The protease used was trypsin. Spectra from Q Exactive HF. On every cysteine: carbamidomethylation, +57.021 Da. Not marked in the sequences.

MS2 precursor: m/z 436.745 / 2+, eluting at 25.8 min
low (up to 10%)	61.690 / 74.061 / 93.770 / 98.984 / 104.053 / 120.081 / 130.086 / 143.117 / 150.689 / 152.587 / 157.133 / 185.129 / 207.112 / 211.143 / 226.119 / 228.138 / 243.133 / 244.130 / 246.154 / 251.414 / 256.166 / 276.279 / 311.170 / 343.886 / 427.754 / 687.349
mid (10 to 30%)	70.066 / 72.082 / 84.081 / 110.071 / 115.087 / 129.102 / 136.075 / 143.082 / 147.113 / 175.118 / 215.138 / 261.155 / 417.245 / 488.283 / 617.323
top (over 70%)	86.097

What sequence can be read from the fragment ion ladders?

The uncharged mass of the precursor at m/z 436.745 (2+) is 871.475 Da.

y ladder as read from the C-terminus, with water plus a proton (19.018) as the base:
y1 147.113: +128.095 = K
y2 261.155: +114.042 = N
y(n) 417.245: +156.090 = a gap (could be R, or G + V, in either order)
y(n) 488.283: +71.038 = A
y(n) 617.323: +129.040 = E
End of the y ladder to MH+: 255.16 = a gap (could be R + V, in either order)

From the N-terminus, the b series, with one proton (1.007) as its origin:
b2 143.082: +142.075 = possibly A + A
b3 256.166: +113.084 = L/I

Combined: <142.075>LEA<156.090>NK. These steps give only the mass of each gap. Mass does not tell L from I, so L stands for either.

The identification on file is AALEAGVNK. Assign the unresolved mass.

Gap 142.075 -> AA (142.074)
Gap 156.090 -> GV (156.090)
Its calculated mass is 871.476 Da, and the precursor gives 871.475.

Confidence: confident, 99%
What each peak is: 72.082 [V immonium], 84.081 [K-NH3 immonium], 86.097 [L/I immonium], 115.087 [a(2)], 129.102 [y(1)-H2O], 130.086 [y(1)-NH3], 143.082 [b(2)], 147.113 [y(1)], 157.133 [int AL-CO], 185.129 [int AL], 215.138 [int LE-CO], 243.133 [int LE], 244.130 [y(2)-NH3], 256.166 [b(3)], 261.155 [y(2)], 417.245 [y(4)], 488.283 [y(5)], 617.323 [y(6)]